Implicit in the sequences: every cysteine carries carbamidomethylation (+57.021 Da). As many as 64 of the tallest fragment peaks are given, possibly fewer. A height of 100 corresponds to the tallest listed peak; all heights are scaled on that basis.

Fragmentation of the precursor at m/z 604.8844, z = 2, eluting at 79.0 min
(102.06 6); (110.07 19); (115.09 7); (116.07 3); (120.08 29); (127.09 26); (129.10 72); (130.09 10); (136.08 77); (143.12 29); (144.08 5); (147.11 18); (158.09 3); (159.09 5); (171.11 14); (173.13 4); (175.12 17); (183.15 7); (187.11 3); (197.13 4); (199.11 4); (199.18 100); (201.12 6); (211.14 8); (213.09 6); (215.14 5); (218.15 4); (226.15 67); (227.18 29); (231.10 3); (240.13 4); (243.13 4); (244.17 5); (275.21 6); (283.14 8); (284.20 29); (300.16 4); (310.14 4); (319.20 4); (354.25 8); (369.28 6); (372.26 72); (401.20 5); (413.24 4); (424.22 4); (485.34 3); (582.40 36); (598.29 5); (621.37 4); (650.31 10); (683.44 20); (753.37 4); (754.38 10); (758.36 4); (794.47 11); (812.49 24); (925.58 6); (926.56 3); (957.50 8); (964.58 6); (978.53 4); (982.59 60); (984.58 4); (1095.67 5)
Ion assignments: E immonium = 102.06, y1-H2O = 129.10, y1-NH3 = 130.09, int. LG-CO = 143.12, y1 = 147.11, int. LG = 171.11, int. PL-CO = 183.15, int. TP = 199.11, a2 = 199.18, int. PL = 211.14, int. ET-H2O = 213.09, int. IE-CO = 215.14, int. PK = 226.15, b2 = 227.18, int. ET = 231.10, int. IE = 243.13, y2 = 275.21, b3 = 284.20, int. GIE = 300.16, y3-H2O = 354.25, y3 = 372.26, int. GIET = 401.20, int. LGIE = 413.24, y4 = 485.34, y5 = 582.40, y6 = 683.44, y7-H2O = 794.47, y7 = 812.49, y8 = 925.58, y9-H2O = 964.58, y9 = 982.59, y10 = 1095.67
Candidate: LLGIETPLPKK
Probability correct: 0.99
Other candidates: none found
PTMs: none
Elemental formula: C57H101N13O15
Source protein: Intercellular adhesion molecule 1 (ICAM1, P05362)
Protein positions: 57-67
Organism: Homo sapiens

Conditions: organism=Homo sapiens. Experimental condition: material: primary fibroblasts; treatment: interleukin 1-beta; extract: cytoplasmic fraction; method: Q Exactive, data-dependent, label-free. Digestion enzyme: trypsin. The experiment used HCD for fragmentation.